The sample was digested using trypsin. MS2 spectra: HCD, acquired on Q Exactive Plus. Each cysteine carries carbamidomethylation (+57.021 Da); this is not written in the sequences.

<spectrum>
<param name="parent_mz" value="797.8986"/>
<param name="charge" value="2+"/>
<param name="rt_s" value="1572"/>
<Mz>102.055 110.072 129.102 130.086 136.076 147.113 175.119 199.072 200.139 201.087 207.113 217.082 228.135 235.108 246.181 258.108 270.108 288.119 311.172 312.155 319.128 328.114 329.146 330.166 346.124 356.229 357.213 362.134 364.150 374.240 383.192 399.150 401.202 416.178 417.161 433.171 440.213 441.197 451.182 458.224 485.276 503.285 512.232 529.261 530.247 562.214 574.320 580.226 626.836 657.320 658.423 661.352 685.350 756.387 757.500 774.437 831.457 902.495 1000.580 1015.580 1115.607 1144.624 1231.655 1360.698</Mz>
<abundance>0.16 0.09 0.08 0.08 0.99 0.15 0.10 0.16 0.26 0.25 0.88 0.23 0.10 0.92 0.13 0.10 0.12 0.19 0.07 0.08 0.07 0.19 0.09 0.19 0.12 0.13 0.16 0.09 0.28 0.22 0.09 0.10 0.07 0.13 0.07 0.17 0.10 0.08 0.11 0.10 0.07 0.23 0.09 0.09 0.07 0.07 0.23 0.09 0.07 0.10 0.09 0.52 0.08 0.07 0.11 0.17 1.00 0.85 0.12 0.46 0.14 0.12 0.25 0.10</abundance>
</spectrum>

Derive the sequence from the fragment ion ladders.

The neutral mass calculated from the precursor m/z 797.8986 and charge 2+ is 1593.783 Da.

Here is the y series, read from the C-terminus and starting from water plus a proton (19.018):
y1 147.113: +128.095 = K
y2 246.181: +99.068 = V
y3 374.240: +128.059 = Q
y4 503.285: +129.045 = E
y5 574.320: +71.035 = A
y6 661.352: +87.032 = S
y7 774.437: +113.085 = L/I
y8 831.457: +57.020 = G
y9 902.495: +71.038 = A
y10 1015.580: +113.085 = L/I
y11 1144.624: +129.044 = E
y12 1231.655: +87.031 = S
y13 1360.698: +129.043 = E
Remainder from the last y ion to MH+: 234.09 = a gap consistent with A + Y, or F + S, or H + P

Beginning at a proton (1.007), read the b ions from the N-terminus:
b2 235.108: +234.101 = a gap consistent with A + Y, or F + S, or H + P
b3 364.150: +129.042 = E
b4 451.182: +87.032 = S
b5 580.226: +129.044 = E

So far the sequence reads (234.101 Da)ESELAGLSAEQVK, with masses in place of the unread parts. Mass does not tell L from I, so L stands for either.

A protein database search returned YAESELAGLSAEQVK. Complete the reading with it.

The gap of 234.101 is YA, calculated 234.100.
The peptide's calculated mass is 1593.789 Da.

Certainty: high
Fragment ions:
831.457  y8+
136.076  imm(Y)
235.108  b2+
207.113  a2+
902.495  y9+
661.352  y6+
1015.580  y10+
364.150  b3+
200.139  int QV-CO
201.087  int AE
1231.655  y12+
217.082  int ES
574.320  y5+
503.285  y4+
374.240  y3+
328.114  int ESE-H2O
288.119  int AES
330.166  int SEL
433.171  b4-H2O+
774.437  y7+
357.213  y3-NH3+
199.072  int ES-H2O
102.055  imm(E)
147.113  y1+
356.229  y3-H2O+
416.178  int SAEQ
246.181  y2+
270.108  int AES-H2O
346.124  int ESE
1144.624  y11+
451.182  b4+
228.135  int QV
258.108  int EQ
1360.698  y13+
580.226  b5+
329.146  int AEQ
312.155  int SEL-H2O
129.102  y1-H2O+
130.086  y1-NH3+
485.276  y4-H2O+
562.214  b5-H2O+
401.202  int SELA
417.161  int AESE